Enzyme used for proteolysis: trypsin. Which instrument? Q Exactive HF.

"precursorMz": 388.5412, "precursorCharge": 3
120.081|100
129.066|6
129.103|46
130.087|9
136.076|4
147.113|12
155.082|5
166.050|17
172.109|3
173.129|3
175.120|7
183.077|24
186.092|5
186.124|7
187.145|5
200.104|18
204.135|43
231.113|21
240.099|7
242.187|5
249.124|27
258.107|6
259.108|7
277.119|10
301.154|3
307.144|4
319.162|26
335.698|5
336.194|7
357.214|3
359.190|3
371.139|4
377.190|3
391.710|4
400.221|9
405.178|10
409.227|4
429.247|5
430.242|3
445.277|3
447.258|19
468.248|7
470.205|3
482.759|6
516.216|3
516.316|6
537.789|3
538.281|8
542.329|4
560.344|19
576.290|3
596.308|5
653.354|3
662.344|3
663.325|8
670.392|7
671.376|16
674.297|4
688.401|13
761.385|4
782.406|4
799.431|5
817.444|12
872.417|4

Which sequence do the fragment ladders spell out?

The 3+ precursor at m/z 388.5412 corresponds to a neutral mass of 1162.602 Da.

The y ladder begins at 19.018 (water plus a proton) and is read from the C-terminus:
y1 147.113: +128.095 = K
y2 204.135: +57.022 = G
y3 319.162: +115.027 = D
y4 447.258: +128.096 = K
y5 560.344: +113.086 = L/I
y6 688.401: +128.057 = Q
y7 817.444: +129.043 = E
Between the last y ion and the whole peptide (MH+): 346.17 = residues left unassigned

Combined: {346.17}EQLKDGK. These steps give only the mass of each gap. I and L are not distinguished.

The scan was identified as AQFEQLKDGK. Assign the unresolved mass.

- AQF: calculated 346.164, observed 346.17
The whole peptide comes to 1162.598 Da, against 1162.602 measured.

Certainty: 99%
Peaks accounted for: 147.113 y1 | 204.135 y2 | 319.162 y3 | 447.258 y4 | 560.344 y5 | 688.401 y6 | 817.444 y7 | 409.227 y7++ | 482.759 y8++ | 200.104 b2 | 129.103 y1-H2O | 130.087 y1-NH3 | 186.124 y2-H2O | 301.154 y3-H2O | 429.247 y4-H2O | 542.329 y5-H2O | 670.392 y6-H2O | 671.376 y6-NH3 | 335.698 y6-H2O++ | 336.194 y6-NH3++ | 799.431 y7-H2O | 400.221 y7-H2O++ | 537.789 y9-H2O++ | 538.281 y9-NH3++ | 183.077 b2-NH3 | 172.109 a2 | 240.099 internal-EQ-H2O | 242.187 internal-LK | 249.124 internal-FE-CO | 258.107 internal-EQ | 259.108 internal-FE-H2O | 277.119 internal-FE | 357.214 internal-LKD | 405.178 internal-QFE | 120.081 imm F